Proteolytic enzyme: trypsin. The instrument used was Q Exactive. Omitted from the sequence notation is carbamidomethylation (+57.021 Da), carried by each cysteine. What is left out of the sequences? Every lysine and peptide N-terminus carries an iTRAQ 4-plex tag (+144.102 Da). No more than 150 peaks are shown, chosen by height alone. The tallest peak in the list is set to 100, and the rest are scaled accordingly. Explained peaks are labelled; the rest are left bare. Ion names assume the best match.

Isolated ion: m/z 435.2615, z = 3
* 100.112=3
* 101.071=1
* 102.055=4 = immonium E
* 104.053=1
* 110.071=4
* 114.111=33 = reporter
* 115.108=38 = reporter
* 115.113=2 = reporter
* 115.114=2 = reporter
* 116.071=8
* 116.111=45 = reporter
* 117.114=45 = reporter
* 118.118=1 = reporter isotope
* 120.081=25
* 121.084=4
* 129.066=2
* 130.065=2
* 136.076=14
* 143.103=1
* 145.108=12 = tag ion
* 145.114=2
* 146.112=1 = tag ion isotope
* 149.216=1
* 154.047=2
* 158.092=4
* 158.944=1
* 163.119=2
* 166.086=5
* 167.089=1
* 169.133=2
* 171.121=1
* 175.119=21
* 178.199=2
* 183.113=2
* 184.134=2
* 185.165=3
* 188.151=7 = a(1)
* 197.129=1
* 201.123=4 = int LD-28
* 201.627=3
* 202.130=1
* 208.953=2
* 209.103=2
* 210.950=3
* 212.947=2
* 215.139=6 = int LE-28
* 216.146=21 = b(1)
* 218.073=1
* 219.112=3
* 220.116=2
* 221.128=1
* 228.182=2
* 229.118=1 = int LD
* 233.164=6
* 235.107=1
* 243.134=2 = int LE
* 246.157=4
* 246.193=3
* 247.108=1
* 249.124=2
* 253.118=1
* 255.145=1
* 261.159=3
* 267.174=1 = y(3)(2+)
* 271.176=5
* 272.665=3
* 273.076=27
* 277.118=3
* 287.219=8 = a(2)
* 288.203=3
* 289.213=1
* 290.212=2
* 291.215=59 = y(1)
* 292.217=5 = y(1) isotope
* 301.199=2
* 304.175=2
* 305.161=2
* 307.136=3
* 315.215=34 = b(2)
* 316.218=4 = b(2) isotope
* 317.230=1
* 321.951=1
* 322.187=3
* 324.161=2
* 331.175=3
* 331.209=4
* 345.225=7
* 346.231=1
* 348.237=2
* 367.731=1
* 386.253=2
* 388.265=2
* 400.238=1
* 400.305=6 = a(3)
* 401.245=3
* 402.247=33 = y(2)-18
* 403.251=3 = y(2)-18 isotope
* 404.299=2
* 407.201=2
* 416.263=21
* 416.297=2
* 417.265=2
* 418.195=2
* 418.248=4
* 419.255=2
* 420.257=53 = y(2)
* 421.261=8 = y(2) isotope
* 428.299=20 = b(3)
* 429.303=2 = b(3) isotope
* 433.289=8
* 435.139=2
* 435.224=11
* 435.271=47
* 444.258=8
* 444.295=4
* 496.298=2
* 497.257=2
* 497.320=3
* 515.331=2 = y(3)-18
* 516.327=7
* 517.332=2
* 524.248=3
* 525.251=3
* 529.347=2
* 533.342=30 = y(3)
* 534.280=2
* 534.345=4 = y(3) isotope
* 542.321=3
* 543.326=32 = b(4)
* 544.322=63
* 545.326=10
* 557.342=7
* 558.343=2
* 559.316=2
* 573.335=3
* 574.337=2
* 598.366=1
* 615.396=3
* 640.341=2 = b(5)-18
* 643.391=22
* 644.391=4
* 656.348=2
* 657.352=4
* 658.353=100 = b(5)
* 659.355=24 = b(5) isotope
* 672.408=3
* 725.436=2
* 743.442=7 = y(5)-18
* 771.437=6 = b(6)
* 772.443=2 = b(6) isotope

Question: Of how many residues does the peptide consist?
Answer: The peptide has 9 residues.

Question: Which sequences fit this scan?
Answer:
  AVLDDILEK (confident, 99%)

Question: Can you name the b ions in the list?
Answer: b1, b2, b3, b4, b5 and b6.

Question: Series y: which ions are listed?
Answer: y1, y2 and y3.

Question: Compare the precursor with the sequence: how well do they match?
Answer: Since the calculated m/z is 435.2619, the error works out to -0.9 ppm.

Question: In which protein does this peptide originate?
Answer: Dynein axonemal heavy chain 17 (Dnah17, Q69Z23), residues 4218 to 4226.